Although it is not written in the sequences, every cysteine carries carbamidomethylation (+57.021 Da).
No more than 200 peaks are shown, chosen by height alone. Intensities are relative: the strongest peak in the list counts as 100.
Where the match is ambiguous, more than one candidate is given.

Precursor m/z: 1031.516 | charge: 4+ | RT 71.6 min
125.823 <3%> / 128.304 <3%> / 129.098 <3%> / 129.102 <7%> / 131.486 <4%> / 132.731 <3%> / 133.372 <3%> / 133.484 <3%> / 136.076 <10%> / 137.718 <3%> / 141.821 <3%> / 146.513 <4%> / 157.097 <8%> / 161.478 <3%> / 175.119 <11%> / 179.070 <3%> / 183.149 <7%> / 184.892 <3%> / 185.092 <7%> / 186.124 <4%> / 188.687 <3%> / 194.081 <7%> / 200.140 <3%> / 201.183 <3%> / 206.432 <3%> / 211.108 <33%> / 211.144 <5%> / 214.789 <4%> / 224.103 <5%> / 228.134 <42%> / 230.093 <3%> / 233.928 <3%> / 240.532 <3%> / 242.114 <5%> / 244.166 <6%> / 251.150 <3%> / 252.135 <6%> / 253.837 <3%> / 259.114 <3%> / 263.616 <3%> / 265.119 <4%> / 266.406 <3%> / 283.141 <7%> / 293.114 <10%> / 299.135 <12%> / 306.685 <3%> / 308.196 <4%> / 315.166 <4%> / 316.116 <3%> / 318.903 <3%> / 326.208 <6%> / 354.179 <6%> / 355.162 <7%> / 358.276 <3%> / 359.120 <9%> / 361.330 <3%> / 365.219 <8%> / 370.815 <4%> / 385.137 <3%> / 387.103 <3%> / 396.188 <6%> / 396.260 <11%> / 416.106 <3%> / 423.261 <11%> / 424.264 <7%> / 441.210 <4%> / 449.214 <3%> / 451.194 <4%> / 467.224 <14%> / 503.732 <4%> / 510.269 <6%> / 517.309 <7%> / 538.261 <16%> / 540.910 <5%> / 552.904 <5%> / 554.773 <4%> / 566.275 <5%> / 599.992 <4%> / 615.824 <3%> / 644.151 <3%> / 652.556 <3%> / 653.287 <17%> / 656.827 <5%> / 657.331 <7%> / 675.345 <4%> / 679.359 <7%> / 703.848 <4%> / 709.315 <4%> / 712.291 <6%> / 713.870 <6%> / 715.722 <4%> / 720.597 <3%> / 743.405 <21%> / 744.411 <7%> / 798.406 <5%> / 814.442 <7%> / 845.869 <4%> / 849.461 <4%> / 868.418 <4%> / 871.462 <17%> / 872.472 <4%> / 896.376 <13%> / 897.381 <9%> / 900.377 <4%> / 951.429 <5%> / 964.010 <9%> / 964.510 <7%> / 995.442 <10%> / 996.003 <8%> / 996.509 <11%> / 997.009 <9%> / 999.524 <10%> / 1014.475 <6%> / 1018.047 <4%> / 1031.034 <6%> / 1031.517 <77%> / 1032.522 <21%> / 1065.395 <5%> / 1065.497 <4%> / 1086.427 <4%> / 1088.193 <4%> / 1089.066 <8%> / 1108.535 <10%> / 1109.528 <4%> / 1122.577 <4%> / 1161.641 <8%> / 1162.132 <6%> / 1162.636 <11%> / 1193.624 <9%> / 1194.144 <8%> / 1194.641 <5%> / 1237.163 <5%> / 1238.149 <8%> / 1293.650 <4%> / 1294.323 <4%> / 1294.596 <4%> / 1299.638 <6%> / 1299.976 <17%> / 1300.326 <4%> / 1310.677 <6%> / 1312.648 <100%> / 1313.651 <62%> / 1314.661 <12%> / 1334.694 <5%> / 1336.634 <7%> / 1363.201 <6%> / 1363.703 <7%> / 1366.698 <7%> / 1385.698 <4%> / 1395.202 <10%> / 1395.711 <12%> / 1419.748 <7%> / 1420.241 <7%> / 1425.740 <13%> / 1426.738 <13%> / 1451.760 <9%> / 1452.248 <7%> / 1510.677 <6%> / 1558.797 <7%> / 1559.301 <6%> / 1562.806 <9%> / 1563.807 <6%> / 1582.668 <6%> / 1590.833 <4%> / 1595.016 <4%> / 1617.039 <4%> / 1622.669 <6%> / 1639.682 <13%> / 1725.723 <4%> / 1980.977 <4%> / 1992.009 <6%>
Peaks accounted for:
  175.119 y1
  200.140 a2
  211.108 b2-NH3
  224.103 int(PSG-H2O)
  228.134 b2
  242.114 int(PSG)
  283.141 int(GGPA)
  299.135 int(PSGG)
  315.166 y5-NH3++
  316.116 int(GEE)
  354.179 int(QGAP)
  355.162 int(PAAD)
  359.120 int(DQD)
  396.188 int(PSGGP)
  396.260 int(PLGK)
  467.224 int(PSGGPA)
  517.309 y4
  566.275 int(PAM[+15.9949]LH)
  656.827 y12++
  657.331 y12++ iso1
  679.359 int(PAM[+15.9949]LHL)
  743.405 y6
  744.411 y6 iso1
  814.442 y7
  871.462 y8
  872.472 y8 iso1
  964.010 y18-CH4SO++
  964.510 y18-CH4SO++ iso1
  996.003 y18++
  996.509 y18++ iso1
  997.009 y18++ iso2
  999.524 y9
  1031.517 prec++++
  1193.624 y22++
  1312.648 y12
  1313.651 y12 iso1
  1314.661 y12 iso2
  1385.698 y26-H2O++
  1425.740 y13
  1426.738 y13 iso1
  1562.806 y14
  1563.807 y14 iso1
Top hit: VQPSGGPAADQDVLGEESPLGKPAM[+15.9949]LHLPSEQGAPETLQR, probability 90%
Elemental formula: C176H284N50O62S
Calculated mass: 4122.0328 Da
Share of listed intensity explained: 46%
Bonds covered: 12 of 39
Protein match: NF-kappa-B essential modulator (IKBKG, Q9Y6K9)
Protein positions: 14-53
Neutral mass: 4122.035 Da
Order taken from the database: V1-Q2, P3-S18, P19-K22, P23-L26, P29-E31, P35-E36, T37-Q39

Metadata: Sample: Homo sapiens. Sample details: clinical group: histologically normal; time: fetal; material: liver; extract: basic reversed-phase peptide fractionation; method: basic reversed-phase fractionation, LTQ Orbitrap Elite; fraction: 09. Fragmentation: HCD.